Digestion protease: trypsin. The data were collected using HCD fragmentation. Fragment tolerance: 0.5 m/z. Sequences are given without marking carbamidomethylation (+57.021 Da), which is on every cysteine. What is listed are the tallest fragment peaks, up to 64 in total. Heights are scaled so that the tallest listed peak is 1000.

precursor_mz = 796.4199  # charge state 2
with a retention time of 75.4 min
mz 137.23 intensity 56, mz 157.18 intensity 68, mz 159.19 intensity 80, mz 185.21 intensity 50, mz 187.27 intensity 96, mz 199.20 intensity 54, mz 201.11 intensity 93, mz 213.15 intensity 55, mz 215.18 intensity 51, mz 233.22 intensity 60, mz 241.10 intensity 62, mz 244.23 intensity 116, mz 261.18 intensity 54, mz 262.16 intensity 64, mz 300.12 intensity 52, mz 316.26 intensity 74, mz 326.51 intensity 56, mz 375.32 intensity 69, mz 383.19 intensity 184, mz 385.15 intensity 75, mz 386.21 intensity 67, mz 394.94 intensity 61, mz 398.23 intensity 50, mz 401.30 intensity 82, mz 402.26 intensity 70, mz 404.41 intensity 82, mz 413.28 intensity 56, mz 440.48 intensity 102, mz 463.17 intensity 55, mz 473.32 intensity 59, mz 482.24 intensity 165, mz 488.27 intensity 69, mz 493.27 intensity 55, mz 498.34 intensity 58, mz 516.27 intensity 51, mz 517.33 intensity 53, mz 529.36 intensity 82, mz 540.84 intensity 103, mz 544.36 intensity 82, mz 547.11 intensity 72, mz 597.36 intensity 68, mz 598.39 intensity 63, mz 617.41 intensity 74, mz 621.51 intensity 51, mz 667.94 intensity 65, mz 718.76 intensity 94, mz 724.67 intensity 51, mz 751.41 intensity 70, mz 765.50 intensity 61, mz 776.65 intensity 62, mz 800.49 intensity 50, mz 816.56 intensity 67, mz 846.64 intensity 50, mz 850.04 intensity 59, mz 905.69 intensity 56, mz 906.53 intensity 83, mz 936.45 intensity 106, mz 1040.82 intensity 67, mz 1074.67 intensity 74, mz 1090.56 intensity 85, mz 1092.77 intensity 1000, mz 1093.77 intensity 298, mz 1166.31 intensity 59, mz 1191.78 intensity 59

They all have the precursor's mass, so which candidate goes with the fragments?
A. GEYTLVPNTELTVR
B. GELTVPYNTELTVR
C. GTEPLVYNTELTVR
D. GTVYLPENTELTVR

GELTVPYNTELTVR, labeled B. The counts of b and y ions that match are 6 for A, 12 for B, 8 for C and 7 for D.

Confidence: 0.99
Assigned peaks: y1-H2O at 157.18 | a2 at 159.19 | b2 at 187.27 | y3 at 375.32 | b4-H2O at 383.19 | b4 at 401.30 | b5-H2O at 482.24 | y9 2+ at 547.11 | b6 at 597.36 | y5 at 617.41 | y6 at 718.76 | a8 at 846.64 | y9-H2O at 1074.67 | y9 at 1092.77 | y9 isotope at 1093.77 | y10 at 1191.78